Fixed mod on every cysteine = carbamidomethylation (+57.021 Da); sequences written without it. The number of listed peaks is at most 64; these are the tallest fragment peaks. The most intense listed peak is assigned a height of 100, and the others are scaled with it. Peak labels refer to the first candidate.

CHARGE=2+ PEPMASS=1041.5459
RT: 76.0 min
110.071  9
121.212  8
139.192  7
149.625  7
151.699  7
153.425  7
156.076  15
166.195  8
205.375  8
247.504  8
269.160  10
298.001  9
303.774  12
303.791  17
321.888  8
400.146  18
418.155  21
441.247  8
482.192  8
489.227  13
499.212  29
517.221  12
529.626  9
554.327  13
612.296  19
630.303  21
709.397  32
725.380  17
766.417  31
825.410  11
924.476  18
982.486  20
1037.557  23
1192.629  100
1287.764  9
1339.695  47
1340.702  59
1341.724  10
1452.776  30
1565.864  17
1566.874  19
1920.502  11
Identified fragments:
ion	m/z
y1 +H	156.08
y2 +I	269.16
y6	709.40
y7 +G	766.42
y9 +SE	982.49
y11 +PL	1192.63
y12 +F	1339.70
y13 +L	1452.78
y14 +L	1565.86
b5	418.16
b6 +V	517.22
b7 +L	630.30
b5-H2O	400.15
b6-H2O	499.21
b7-H2O	612.30
b8-H2O	725.38
a6	489.23
int(PPFV)	441.25
int(PPFVI)	554.33
imm(H)	110.07
y12 M+1	1340.70
y14 M+1	1566.87
Sequence: SAGSDVLLFPLSEGPPFVIH (prob. 0.99)
Chemical formula: C98H148N22O28 | Calculated monoisotopic mass: 2081.0833 Da | Precursor mass error: -2.9 ppm | Explained intensity: 73% | Backbone bonds with an ion: 10 of 19 | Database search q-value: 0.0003 | Protein match: Aminopeptidase W07G4.4 (LOC116302420, A0A6P8IMG4) | Location: 55-74 | Stretches of unproven order: S1-D5, P10-L11, S12-E13, P15-V18

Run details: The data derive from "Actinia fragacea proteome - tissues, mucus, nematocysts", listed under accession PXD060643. organism=Actinia fragacea. Sample details: extract: SDT buffer protein extract, trypsin digest. Protease used: trypsin. Instrument: Q Exactive HF, HCD.